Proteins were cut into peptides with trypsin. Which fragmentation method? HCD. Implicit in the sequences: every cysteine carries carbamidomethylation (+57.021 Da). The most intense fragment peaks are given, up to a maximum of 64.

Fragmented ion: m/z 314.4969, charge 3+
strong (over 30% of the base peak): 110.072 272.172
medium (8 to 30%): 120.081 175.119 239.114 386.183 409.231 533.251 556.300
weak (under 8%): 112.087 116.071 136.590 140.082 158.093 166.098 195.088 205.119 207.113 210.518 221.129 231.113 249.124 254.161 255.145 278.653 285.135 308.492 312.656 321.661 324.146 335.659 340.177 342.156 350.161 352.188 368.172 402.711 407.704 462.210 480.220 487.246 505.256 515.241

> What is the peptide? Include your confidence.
{"HTFFHPR": 0.99}

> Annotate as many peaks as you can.
ion	m/z
y1	175.119
y2	272.172
y2^2	136.590
y3	409.231
y3^2	205.119
y4	556.300
y4^2	278.653
y5^2	352.188
y6^2	402.711
b2	239.114
b3	386.183
b4	533.251
b5^2	335.659
y1-NH3	158.093
y2-H2O	254.161
y2-NH3	255.145
b3-H2O	368.172
b4-H2O	515.241
a4	505.256
precursor-H2O^3	308.492
internal TF-CO	221.129
internal TF-H2O	231.113
internal TF	249.124
internal FH	285.135
imm(H)	110.072
imm(R-NH3)	112.087
imm(F)	120.081

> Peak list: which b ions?
b2, b3, b4 and b5.

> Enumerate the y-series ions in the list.
y1, y2, y3, y4, y5 and y6.

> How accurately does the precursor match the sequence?
Calculated m/z 314.4962 implies an error of +2.2 ppm.